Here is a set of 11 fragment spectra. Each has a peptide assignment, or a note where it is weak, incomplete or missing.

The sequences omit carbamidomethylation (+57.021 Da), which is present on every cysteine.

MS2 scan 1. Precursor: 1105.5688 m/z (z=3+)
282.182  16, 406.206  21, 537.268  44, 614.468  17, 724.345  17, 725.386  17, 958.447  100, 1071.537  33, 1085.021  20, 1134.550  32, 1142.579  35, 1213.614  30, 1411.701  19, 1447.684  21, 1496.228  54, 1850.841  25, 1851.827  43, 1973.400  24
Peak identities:
* 282.182 = int(LPA)
* 406.206 = y4
* 537.268 = int(PAPAAE)
* 724.345 = y14(2+)
* 958.447 = y9
* 1071.537 = y10
* 1142.579 = y11
* 1213.614 = y12
* 1447.684 = y14
* 1850.841 = y19
Top hit: LVLPAPAAESVVAFVGSGDSYAAALAACHLSSGR (0.60)
Observed mass: 3313.685 Da

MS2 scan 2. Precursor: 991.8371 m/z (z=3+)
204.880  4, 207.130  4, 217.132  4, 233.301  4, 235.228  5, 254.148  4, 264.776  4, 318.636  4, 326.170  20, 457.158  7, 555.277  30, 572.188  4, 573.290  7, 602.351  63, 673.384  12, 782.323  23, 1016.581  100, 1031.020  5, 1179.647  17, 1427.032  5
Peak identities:
* 326.170 = int(DIP)
* 457.158 = int(DPDE)
* 555.277 = b6-H2O
* 573.290 = b6
* 602.351 = y6
* 673.384 = y7
* 1016.581 = y10
* 1179.647 = y11
Top hit: SDVATVIDIPIDPDEDVYPFVAPGTSLK (0.60)
Observed mass: 2972.489 Da

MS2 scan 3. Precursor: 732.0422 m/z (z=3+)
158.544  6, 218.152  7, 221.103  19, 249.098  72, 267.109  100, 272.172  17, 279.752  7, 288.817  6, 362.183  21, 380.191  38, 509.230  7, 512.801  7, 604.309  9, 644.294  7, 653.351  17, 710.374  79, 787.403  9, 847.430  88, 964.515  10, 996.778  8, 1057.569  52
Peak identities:
* 249.098 = b2-H2O
* 267.109 = b2
* 272.172 = y2
* 362.183 = b3-H2O
* 380.191 = b3
* 509.230 = b4
* 604.309 = b5-H2O
* 653.351 = y5
* 710.374 = y6
* 847.430 = y7
* 964.515 = y17(2+)
* 1057.569 = y9
Top hit: EHLEINSVTNPIHGPFHPR (0.90)
Chemical formula: C98H148N30O28
Precursor mass error: -1.4 ppm
Observed mass: 2193.105 Da

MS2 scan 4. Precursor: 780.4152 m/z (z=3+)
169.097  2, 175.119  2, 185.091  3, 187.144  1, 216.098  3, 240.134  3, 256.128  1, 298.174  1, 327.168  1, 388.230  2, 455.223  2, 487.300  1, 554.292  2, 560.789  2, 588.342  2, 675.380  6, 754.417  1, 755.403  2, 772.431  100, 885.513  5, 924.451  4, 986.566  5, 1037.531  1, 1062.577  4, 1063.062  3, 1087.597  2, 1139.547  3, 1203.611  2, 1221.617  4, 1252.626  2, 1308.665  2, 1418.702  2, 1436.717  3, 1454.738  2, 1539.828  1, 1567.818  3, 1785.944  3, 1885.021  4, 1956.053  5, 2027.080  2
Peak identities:
* 169.097 = int(PA)
* 175.119 = y1
* 185.091 = int(SP)
* 216.098 = b3
* 240.134 = int(PAA)
* 256.128 = int(ASP)
* 298.174 = int(IPS)
* 327.168 = int(ASPA)
* 388.230 = y4
* 455.223 = b6
* 487.300 = y5
* 554.292 = b7
* 588.342 = y6
* 675.380 = y7
* 754.417 = y8-H2O
* 755.403 = y8-NH3
* 772.431 = y8
* 885.513 = y9
* 986.566 = y10
* 1062.577 = y21(2+)
* 1087.597 = y11
* 1139.547 = b12
* 1252.626 = b13
* 1436.717 = b15-H2O
* 1454.738 = b15
* 1567.818 = b16
* 1785.944 = y17
* 1885.021 = y18
* 1956.053 = y19
* 2027.080 = y20
Top hit: GASPAAVQGREDITTIPSTVAAAR (0.99)
Chemical formula: C98H167N31O35
Precursor mass error: -0.1 ppm
Observed mass: 2338.224 Da

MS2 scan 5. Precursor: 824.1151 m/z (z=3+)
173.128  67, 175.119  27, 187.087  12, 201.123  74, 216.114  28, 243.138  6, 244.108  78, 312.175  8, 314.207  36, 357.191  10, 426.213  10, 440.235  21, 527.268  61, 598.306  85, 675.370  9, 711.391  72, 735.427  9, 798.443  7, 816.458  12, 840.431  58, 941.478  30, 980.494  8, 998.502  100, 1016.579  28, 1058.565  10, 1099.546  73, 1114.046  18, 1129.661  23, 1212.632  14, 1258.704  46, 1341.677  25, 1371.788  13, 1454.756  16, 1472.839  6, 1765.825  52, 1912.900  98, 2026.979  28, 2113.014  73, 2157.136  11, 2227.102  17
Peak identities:
* 173.128 = a2
* 175.119 = y1
* 201.123 = b2
* 312.175 = y2
* 314.207 = b3
* 440.235 = y4
* 527.268 = y5
* 598.306 = y6
* 675.370 = b6
* 711.391 = y7
* 840.431 = y8
* 941.478 = y9
* 980.494 = y10-H2O
* 998.502 = y10
* 1016.579 = b9
* 1099.546 = y11
* 1129.661 = b10
* 1212.632 = y12
* 1258.704 = b11
* 1341.677 = y13
* 1371.788 = b12
* 1454.756 = y14
* 1472.839 = b13
* 2157.136 = y20
Top hit: SLLFDVNKVIELTGTELASGAHR (0.99)
Chemical formula: C109H180N30O35
Precursor mass error: +0.3 ppm
Observed mass: 2469.323 Da

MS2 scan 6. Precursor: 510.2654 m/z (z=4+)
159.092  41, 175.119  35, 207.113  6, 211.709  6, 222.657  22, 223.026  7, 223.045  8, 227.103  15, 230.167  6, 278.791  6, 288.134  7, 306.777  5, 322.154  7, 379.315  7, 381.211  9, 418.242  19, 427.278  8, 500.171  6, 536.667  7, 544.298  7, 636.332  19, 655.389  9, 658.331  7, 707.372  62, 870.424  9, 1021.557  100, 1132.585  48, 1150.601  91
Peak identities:
* 159.092 = Imm-W
* 175.119 = y1
* 222.657 = y3(2+)
* 227.103 = int(PE)
* 418.242 = y6(2+)
* 427.278 = y3-NH3
* 636.332 = b6-H2O
* 655.389 = y5-NH3
* 707.372 = b7-H2O
* 1021.557 = y7
* 1132.585 = y8-H2O
* 1150.601 = y8
Top hit: EGLKPEAYEWYLDLRR (0.90)
Chemical formula: C94H140N24O27
Precursor mass error: +0.3 ppm
Observed mass: 2037.032 Da

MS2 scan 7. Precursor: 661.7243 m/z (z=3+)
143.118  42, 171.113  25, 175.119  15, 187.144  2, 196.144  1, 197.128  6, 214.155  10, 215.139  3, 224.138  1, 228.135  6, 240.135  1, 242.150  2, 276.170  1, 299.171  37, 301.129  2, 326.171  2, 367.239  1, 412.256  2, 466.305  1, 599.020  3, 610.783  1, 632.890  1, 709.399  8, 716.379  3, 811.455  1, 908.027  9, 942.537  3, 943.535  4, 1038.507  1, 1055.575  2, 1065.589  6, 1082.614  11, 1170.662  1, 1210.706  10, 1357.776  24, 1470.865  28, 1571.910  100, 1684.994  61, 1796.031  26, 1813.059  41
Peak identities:
* 143.118 = a2
* 171.113 = b2
* 175.119 = y1
* 187.144 = int(IT-CO)
* 197.128 = int(IT-H2O)
* 214.155 = int(QI-CO)
* 215.139 = int(IT)
* 228.135 = int(VQ)
* 242.150 = int(QI)
* 276.170 = int(FK)
* 299.171 = b3
* 412.256 = b4
* 716.379 = y6
* 1065.589 = y9-NH3
* 1082.614 = y9
* 1210.706 = y10
* 1357.776 = y11
* 1470.865 = y12
* 1571.910 = y13
* 1684.994 = y14
* 1796.031 = y15-NH3
* 1813.059 = y15
Top hit: AVQITLFKPIRPMLAER (0.99)
Chemical formula: C91H155N25O22S
Precursor mass error: +0.6 ppm
Observed mass: 1982.151 Da

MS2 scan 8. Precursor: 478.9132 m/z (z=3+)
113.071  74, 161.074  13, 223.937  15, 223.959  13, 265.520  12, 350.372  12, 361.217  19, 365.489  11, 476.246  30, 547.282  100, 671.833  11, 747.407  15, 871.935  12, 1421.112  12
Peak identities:
* 161.074 = a2
* 361.217 = y3
* 476.246 = y4
* 547.282 = y5
* 747.407 = y7
Top hit: GMTDGLLSIADSVR (0.90)
Chemical formula: C59H103N17O22S
Precursor mass error: -0.5 ppm
Observed mass: 1433.718 Da

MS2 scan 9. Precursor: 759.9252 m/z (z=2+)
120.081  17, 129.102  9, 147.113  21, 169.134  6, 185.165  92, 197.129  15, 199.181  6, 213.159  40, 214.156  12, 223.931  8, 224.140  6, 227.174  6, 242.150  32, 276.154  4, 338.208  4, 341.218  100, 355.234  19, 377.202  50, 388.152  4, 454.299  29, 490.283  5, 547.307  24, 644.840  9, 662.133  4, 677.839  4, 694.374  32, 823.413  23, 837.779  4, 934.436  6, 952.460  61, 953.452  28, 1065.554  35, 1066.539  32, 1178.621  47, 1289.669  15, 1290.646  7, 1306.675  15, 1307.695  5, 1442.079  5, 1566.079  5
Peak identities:
* 120.081 = Imm-F
* 129.102 = y1-H2O
* 147.113 = y1
* 185.165 = a2
* 199.181 = int(LL-CO)
* 213.159 = b2
* 214.156 = int(IQ-CO)
* 227.174 = int(LL)
* 242.150 = int(IQ)
* 276.154 = y2
* 341.218 = b3
* 355.234 = int(IQL)
* 377.202 = y3
* 454.299 = b4
* 490.283 = y4
* 547.307 = y5
* 644.840 = y11-H2O(2+)
* 694.374 = y6
* 823.413 = y7
* 934.436 = y8-H2O
* 952.460 = y8
* 1065.554 = y9
* 1178.621 = y10
* 1289.669 = y11-NH3
* 1306.675 = y11
Top hit: VIQLLEEFGITEK (0.99)
Chemical formula: C70H115N15O22
Precursor mass error: +1.1 ppm
Observed mass: 1517.836 Da

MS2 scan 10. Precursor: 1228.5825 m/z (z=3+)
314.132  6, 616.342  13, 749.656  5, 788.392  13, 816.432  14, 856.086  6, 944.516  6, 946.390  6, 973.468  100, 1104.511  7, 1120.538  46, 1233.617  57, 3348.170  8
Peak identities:
* 314.132 = int(PDT)
* 616.342 = y6
* 788.392 = y8
* 816.432 = b7-H2O
* 973.468 = y10
* 1120.538 = y11
* 1233.617 = y12
Top hit: YVNDKTIPDTETISDSFFDYVLFGQGDAEAVAR (0.60)
Observed mass: 3682.726 Da

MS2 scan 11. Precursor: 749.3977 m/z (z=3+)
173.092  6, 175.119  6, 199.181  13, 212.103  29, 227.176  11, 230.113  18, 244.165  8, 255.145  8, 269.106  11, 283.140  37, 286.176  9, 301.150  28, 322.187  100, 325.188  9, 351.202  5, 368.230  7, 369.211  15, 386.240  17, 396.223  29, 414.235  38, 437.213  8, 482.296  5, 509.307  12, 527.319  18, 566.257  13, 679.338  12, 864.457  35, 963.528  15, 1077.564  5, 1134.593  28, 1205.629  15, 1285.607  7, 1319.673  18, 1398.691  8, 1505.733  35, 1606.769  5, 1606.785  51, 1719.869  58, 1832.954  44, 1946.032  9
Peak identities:
* 173.092 = int(AT)
* 175.119 = y1
* 199.181 = int(LI-CO)
* 212.103 = b3-H2O
* 227.176 = int(LI)
* 230.113 = b3
* 283.140 = b4-H2O
* 286.176 = int(TAL)
* 301.150 = b4
* 322.187 = y2
* 386.240 = a5
* 396.223 = b5-H2O
* 414.235 = b5
* 437.213 = y3
* 509.307 = b6-H2O
* 527.319 = b6
* 566.257 = y4
* 679.338 = y5
* 864.457 = y7
* 963.528 = y8
* 1077.564 = y9
* 1134.593 = y10
* 1205.629 = y11
* 1319.673 = y12
* 1505.733 = y14
* 1606.785 = y15
* 1719.869 = y16
* 1832.954 = y17
* 1946.032 = y18
Top hit: GATALIITGENAGNVGKIEDFR (0.99)
Chemical formula: C97H160N28O33
Precursor mass error: +0.4 ppm
Observed mass: 2245.171 Da

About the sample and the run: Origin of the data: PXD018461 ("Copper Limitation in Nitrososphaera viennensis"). Material from Nitrososphaera viennensis EN76 was analysed. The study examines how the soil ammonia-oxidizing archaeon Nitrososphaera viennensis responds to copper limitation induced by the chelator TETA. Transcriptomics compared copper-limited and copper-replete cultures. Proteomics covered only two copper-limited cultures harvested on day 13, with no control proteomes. For digestion, trypsin was used. What were the spectra measured on? Q Exactive Plus. Fragment peaks have been charge-reduced to 1+ wherever their charge could be determined.